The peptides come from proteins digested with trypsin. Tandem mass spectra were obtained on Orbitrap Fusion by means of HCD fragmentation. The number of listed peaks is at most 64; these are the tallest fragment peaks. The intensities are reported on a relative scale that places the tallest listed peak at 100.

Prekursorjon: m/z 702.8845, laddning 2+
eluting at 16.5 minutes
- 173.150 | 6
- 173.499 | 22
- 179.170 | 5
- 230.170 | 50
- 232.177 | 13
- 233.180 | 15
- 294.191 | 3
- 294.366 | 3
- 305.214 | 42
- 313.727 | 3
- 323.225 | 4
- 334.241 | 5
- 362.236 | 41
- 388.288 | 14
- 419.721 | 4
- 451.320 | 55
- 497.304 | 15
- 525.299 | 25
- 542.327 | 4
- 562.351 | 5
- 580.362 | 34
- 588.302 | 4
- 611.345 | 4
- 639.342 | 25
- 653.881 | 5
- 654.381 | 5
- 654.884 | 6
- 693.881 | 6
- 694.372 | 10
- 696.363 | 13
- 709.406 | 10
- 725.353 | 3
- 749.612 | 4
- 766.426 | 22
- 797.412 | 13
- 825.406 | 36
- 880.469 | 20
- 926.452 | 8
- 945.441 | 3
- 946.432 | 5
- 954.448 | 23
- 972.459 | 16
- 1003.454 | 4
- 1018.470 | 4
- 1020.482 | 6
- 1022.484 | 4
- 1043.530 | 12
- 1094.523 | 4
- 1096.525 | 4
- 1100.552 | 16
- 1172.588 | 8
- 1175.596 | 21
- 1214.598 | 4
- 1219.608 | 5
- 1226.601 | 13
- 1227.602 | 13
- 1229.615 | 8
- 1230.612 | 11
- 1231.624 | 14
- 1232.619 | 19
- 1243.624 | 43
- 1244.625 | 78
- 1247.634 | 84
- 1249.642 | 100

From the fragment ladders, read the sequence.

Precursor (2+) at m/z 702.8845: neutral mass 1403.754 Da.

With water plus a proton (19.018) as the starting point, the y ladder from the C-terminus reads:
y1 451.320: +432.302 = K(+304.21)
y2 580.362: +129.042 = E
y3 709.406: +129.044 = E
y4 766.426: +57.020 = G
y5 880.469: +114.043 = N
y6 1043.530: +163.061 = Y
Subtracting the last y ion from MH+: 361.23 = G with the terminal +304.21

Start at 1.007 (a proton) and follow the b series from the N-terminus:
b1 362.236: +361.229 = G with the terminal +304.21
b2 525.299: +163.063 = Y
b3 639.342: +114.043 = N
b4 696.363: +57.021 = G
b5 825.406: +129.043 = E
b6 954.448: +129.042 = E
Remainder from the last b ion to MH+ minus water: 432.30 = K(+304.21)

Sequence matched: (+304.21)-GYNGEEK(+304.21) (theoretical mass 1403.754 Da).

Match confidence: 0.99
Identified fragments:
cleaved tag: 305.21
a1: 334.24
b1: 362.24
y1: 451.32
a2: 497.30
b2: 525.30
y2-H2O: 562.35
y2: 580.36
a3: 611.35
b3: 639.34
precursor-H2O++: 693.88
precursor-NH3++: 694.37
b4: 696.36
y3: 709.41
y4: 766.43
a5: 797.41
b5: 825.41
y5: 880.47
a6: 926.45
b6: 954.45
y6: 1043.53